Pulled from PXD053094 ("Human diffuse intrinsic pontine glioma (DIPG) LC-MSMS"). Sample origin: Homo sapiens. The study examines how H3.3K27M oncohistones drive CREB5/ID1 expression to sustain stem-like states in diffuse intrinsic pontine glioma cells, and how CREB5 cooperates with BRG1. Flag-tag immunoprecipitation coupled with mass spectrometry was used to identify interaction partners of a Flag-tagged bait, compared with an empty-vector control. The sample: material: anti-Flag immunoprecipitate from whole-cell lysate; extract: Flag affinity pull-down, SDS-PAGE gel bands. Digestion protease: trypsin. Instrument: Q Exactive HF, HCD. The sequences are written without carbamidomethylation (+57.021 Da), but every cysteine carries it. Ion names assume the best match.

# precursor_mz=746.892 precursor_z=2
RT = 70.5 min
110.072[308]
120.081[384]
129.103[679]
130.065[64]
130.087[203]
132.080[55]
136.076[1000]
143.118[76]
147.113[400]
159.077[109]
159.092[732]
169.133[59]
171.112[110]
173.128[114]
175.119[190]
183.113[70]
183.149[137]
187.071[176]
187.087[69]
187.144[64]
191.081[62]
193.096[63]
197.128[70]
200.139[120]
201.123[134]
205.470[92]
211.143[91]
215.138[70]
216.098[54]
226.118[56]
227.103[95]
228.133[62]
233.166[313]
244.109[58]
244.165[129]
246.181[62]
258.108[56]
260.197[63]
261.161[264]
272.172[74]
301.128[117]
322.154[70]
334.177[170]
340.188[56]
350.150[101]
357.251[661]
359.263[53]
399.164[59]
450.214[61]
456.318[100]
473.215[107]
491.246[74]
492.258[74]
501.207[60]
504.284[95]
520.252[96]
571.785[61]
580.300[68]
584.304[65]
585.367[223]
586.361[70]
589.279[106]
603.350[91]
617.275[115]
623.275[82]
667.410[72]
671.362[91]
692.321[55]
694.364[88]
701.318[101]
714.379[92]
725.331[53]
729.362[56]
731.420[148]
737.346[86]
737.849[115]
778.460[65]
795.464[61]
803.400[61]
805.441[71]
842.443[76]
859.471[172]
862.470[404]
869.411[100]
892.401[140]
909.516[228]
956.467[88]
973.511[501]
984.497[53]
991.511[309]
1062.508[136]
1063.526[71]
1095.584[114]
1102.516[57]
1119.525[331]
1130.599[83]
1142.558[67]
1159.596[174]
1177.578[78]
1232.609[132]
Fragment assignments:
| m/z | ion |
|---|---|
| 136.076 | imm. Y |
| 159.092 | imm. W |
| 129.103 | y1-H2O |
| 357.251 | y3 |
| 973.511 | y8 |
| 147.113 | y1 |
| 909.516 | y8-CH4SO |
| 130.087 | y1-NH3 |
| 1159.596 | y9 |
| 859.471 | y7 |
| 334.177 | b3 |
| 731.420 | y6 |
| 617.275 | b5-NH3 |
| 171.112 | b2 |
| 456.318 | y4 |
| 520.252 | b4 |
| 714.379 | y6-NH3 |
| 603.350 | y5 |
| 842.443 | y7-NH3 |
| 143.118 | a2 |
| 492.258 | a4 |
| 667.410 | y6-CH4SO |
| 580.300 | y9++ |
| 1142.558 | y9-NH3 |
| 260.197 | y2 |
| 571.785 | y9-NH3++ |
Potential peptides:
* LGYWNQQM[Oxidation]VPIK: high
Mods: oxidation on M8
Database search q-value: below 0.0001
Source protein: Transcription elongation factor SPT5 (SUPT5H, O00267)
Location: 247-258
Species: Homo sapiens
Observed mass: 1491.769 Da
Residues whose order the peaks leave open: L1-G2